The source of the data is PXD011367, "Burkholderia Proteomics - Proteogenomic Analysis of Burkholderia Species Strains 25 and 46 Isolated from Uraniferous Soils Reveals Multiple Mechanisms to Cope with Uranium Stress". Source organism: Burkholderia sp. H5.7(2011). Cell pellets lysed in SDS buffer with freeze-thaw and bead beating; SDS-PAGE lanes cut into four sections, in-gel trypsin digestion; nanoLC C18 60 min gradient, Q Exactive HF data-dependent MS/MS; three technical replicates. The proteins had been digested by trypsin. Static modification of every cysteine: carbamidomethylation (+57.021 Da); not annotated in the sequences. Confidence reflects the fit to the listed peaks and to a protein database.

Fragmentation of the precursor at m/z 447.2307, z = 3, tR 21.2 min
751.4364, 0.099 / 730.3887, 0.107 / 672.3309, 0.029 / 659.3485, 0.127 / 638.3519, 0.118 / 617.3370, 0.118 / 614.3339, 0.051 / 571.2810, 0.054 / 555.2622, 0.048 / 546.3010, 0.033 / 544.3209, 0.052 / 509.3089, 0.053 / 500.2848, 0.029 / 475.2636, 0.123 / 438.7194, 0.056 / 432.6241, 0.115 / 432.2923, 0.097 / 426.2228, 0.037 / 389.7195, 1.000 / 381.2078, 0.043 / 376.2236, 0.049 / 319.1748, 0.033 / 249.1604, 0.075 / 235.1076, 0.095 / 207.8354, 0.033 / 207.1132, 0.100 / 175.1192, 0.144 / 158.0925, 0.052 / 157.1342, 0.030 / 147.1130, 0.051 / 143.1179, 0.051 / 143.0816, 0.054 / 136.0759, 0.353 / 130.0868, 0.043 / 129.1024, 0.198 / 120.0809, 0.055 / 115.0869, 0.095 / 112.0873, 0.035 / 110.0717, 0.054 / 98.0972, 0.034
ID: RGEVETIEHNR
Reliability: 90%
Also possible: -
Modifications: none
Theoretical neutral mass: 1338.6640 Da
Error: +4.7 ppm
Cleavages seen: 5 of 10
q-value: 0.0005
Measured neutral mass: 1338.670 Da
Order not fixed by the main ion series: R1-E5, H9-N10
Fragment assignments:
110.0717	imm H
112.0873	imm R-NH3
158.0925	y1-NH3
175.1192	y1
426.2228	y3
555.2622	y4
571.2810	b5
672.3309	b6